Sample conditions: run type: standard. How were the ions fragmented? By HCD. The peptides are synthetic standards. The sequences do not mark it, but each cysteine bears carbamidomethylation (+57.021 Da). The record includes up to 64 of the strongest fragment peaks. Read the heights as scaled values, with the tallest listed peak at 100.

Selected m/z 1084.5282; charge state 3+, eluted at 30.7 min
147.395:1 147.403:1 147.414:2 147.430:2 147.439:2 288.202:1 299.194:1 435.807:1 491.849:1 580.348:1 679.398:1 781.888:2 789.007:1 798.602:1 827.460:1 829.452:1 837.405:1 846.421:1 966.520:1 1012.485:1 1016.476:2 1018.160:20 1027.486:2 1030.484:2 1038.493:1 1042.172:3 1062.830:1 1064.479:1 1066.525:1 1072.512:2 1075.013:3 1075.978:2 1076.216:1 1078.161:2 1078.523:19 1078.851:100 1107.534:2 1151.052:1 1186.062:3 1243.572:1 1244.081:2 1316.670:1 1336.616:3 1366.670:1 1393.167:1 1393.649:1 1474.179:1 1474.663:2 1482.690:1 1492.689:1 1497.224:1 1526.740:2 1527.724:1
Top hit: QAPGLLWDASHQQEQPTSSSHHGGAGAVEIR
Certainty: probable, 90%
Other possibilities: none
Monoisotopic mass: 3250.5504 Da | Precursor mass error: +3.8 ppm | Intensity explained: 78% | Neutral mass: 3250.563 Da | Stretches of unproven order: Q1-A2, P3-L5, A9-H11, Q12-Q15, P16-S20, G23-E29, I30-R31
What each peak is: p-17(3+) 1078.851, y29(3+) 1018.160, p-18(3+) 1078.523, b20(2+) 1075.013, y23(2+) 1186.062, y25(2+) 1336.616, y16(2+) 781.888, y24(2+) isotope 1244.081, y29(2+) 1526.740, y9 829.452, y2 288.202, y17-17(2+) 837.405, y26(2+) 1393.167, b29(2+) 1482.690, b29-17(2+) 1474.179, y20(2+) 1038.493, y24(2+) 1243.572, y10 966.520, b6 580.348